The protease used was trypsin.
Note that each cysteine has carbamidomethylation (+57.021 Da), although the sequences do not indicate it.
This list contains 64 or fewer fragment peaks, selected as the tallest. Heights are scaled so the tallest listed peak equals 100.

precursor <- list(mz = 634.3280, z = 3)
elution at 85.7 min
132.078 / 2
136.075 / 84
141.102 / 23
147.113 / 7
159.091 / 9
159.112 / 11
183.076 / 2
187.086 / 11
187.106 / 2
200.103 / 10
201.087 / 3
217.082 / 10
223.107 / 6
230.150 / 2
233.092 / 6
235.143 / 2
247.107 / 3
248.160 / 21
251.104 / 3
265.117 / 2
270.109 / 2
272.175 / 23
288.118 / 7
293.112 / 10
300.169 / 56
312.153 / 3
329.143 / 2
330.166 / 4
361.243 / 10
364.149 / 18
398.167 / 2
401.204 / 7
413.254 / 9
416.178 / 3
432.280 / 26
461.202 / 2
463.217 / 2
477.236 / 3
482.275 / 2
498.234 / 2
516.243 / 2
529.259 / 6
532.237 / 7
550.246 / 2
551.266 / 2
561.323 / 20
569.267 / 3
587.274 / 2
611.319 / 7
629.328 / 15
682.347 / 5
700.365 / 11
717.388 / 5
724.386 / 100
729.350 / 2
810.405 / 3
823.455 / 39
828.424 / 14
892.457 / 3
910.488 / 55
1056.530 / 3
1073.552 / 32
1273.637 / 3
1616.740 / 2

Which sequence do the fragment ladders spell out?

The precursor is at m/z 634.3280, its charge is 3+, and its neutral mass is 1899.962 Da.

y ions, from the C-terminus, starting at water plus a proton (19.018):
y1 147.113: +128.095 = K
y2 248.160: +101.047 = T
y3 361.243: +113.083 = L/I
y4 432.280: +71.037 = A
y5 561.323: +129.043 = E
y6 724.386: +163.063 = Y
y7 823.455: +99.069 = V
y8 910.488: +87.033 = S
y9 1073.552: +163.064 = Y
Mass difference, last y ion to MH+: 827.42 = residues left unassigned

b fragments, read from the N-terminus, starting with one proton (1.007):
b2 300.169: +299.162 = a gap (could be L/I + W, in either order)
b3 413.254: +113.085 = L/I
b5 629.328: +216.074 = a gap (could be D + T, or E + S, in either order)
b6 700.365: +71.037 = A
b7 828.424: +128.059 = Q

Result: (299.162 Da)L(216.074 Da)AQYSVYEALTK, incomplete where a mass is shown. L = Leu or Ile.

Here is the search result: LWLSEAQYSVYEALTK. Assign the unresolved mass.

299.162: LW, 299.163 by calculation
216.074: SE, 216.075 by calculation
Whole peptide: calculated 1899.962 Da, measured 1899.962.

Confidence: 99%
Assignments: 136.075 Y immonium; 147.113 y1; 159.091 W immonium; 159.112 int(SV-28); 183.076 int(EA-18); 187.106 int(SV); 200.103 int(AQ); 201.087 int(EA); 217.082 int(SE); 223.107 int(YS-28); 230.150 y2-18; 233.092 int(YS-18); 248.160 y2; 251.104 int(YS); 265.117 int(YE-28); 270.109 int(SEA-18); 272.175 a2; 288.118 int(SEA); 293.112 int(YE); 300.169 b2; 312.153 int(LSE-18); 329.143 int(EAQ); 330.166 int(LSE); 361.243 y3; 364.149 int(YEA); 401.204 int(LSEA); 413.254 b3; 416.178 int(SEAQ); 432.280 y4; 463.217 int(VYEA); 477.236 int(YEAL); 482.275 b4-18; 516.243 int(WLSE); 561.323 y5; 611.319 b5-18; 629.328 b5; 700.365 b6; 724.386 y6; 810.405 b7-18; 823.455 y7; 828.424 b7; 910.488 y8; 1056.530 y9-17; 1073.552 y9